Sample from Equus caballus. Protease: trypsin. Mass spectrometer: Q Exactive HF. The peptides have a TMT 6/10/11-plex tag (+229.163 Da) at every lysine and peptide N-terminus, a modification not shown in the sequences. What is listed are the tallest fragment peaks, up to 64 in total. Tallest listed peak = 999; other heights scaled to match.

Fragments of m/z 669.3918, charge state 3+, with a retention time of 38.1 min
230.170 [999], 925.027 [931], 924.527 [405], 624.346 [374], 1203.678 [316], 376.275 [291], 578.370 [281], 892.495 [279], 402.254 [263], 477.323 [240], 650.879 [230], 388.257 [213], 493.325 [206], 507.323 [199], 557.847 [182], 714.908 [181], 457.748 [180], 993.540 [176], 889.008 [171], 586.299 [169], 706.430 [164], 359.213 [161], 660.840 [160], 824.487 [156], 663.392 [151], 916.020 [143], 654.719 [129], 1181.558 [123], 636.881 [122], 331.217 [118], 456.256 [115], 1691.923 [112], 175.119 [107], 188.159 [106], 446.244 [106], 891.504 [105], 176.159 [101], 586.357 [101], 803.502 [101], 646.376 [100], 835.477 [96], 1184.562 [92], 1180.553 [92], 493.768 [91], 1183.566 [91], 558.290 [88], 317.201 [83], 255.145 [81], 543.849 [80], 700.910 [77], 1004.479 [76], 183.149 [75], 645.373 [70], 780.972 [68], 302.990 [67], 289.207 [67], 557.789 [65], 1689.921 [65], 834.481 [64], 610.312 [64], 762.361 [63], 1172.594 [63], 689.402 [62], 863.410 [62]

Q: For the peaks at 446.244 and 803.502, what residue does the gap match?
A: The match is lysine (K) with a TMT 6/10/11-plex tag: gap 357.258, residue mass 357.258.

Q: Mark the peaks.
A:
| m/z | ion |
|---|---|
| 230.17 | tag ion |
| 331.22 | a1 |
| 359.21 | b1 |
| 376.28 | y1 |
| 402.25 | b3^2+ |
| 446.24 | b2 |
| 477.32 | y2 |
| 507.32 | b5^2+ |
| 557.85 | b6^2+ |
| 578.37 | y3 |
| 586.36 | b7^2+ |
| 650.88 | b8^2+ |
| 663.39 | precursor-H2O^3+ |
| 689.40 | y4-NH3 |
| 706.43 | y4 |
| 714.91 | b9^2+ |
| 780.97 | y10^2+ |
| 803.50 | b3 |
| 824.49 | y11^2+ |
| 835.48 | y5 |
| 892.50 | y6 |
| 993.54 | y7 |
| 1203.68 | y9 |

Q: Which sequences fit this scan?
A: ESKPLTGEQTTK [very high]
Probably co-isolated: RGSGTPEAEGPLPAPSPR/3 at m/z 669.02, with y1 175.12, y4 456.26, y6 624.35, y8 834.48, y9 891.50